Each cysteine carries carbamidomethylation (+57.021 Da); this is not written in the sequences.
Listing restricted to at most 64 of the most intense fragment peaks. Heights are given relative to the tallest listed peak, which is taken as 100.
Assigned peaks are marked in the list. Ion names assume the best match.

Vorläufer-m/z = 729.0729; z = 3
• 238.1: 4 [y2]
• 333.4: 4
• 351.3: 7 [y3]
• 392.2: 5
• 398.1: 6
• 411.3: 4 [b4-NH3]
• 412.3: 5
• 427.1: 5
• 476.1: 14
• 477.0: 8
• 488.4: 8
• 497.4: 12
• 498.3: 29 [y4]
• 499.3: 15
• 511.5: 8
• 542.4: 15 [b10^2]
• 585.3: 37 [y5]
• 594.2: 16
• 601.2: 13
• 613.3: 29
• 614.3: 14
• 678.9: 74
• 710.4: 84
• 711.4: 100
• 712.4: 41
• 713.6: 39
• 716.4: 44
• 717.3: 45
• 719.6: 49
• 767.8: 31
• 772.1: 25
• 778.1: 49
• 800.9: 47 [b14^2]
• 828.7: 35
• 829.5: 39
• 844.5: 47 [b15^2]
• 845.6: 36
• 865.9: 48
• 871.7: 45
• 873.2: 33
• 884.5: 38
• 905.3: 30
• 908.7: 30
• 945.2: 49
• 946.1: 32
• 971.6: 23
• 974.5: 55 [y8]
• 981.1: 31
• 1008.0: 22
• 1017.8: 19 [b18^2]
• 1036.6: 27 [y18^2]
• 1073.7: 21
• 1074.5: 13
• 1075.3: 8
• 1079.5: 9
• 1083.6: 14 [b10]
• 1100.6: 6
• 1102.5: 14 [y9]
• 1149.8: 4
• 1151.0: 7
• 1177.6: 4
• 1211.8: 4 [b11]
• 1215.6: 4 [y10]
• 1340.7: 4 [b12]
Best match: LQSVQALTEIQEFISFISK(+4.03) [0.90]
Modifications: a SILAC label on K19 | Molecular formula: C100H157[2H]4N23O31 | Calculated mass: 2184.1980 Da | Mass error: -0.5 ppm | Explained intensity: 20% | From protein: DNA-dependent protein kinase catalytic subunit (PRKDC, P78527) | Residues: 3129-3147 | Protein's organism: Homo sapiens

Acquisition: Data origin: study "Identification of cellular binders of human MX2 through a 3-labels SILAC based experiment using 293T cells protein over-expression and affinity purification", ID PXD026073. Origin (species): Homo sapiens. Conditions of this sample: strain: 293T; material: cell lysate; extract: streptavidin affinity purification. Digestion protease: trypsin. Acquired on LTQ Orbitrap Velos. Fragment masses are of low resolution, good to about 0.5 m/z.